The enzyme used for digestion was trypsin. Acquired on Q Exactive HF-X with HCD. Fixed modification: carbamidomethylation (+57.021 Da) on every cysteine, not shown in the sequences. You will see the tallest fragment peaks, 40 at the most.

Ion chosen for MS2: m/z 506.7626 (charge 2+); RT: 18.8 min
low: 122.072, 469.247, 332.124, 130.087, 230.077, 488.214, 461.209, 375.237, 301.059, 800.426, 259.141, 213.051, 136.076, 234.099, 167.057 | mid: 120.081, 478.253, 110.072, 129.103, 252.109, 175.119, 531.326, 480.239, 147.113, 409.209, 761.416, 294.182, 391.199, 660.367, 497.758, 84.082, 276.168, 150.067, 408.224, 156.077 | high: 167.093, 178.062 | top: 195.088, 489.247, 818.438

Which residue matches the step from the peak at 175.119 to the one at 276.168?
Gap 101.049: threonine (T), residue mass 101.048.

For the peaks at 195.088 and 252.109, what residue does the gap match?
A difference of 57.021 is observed; it matches glycine (G), residue mass 57.021.

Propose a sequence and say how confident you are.
GHGTEGVVTR, probability 0.99

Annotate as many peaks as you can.
175.12 = y1 +R, 276.17 = y2 +T, 375.24 = y3 +V, 531.33 = y5 +GV, 660.37 = y6 +E, 761.42 = y7 +T, 818.44 = y8 +G, 478.25 = y9^2 +H, 195.09 = b2 +GH, 252.11 = b3 +G, 259.14 = y2-17, 800.43 = y8-18, 469.25 = y9-18^2, 234.10 = b3-18, 167.09 = a2, 497.76 = prec-18^2, 110.07 = Imm-H

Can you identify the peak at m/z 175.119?
The identity of the m/z 175.119 peak is y1: the last residue (R), charge 1+.

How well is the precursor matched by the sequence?
Calc. m/z 506.7622, error +0.9 ppm.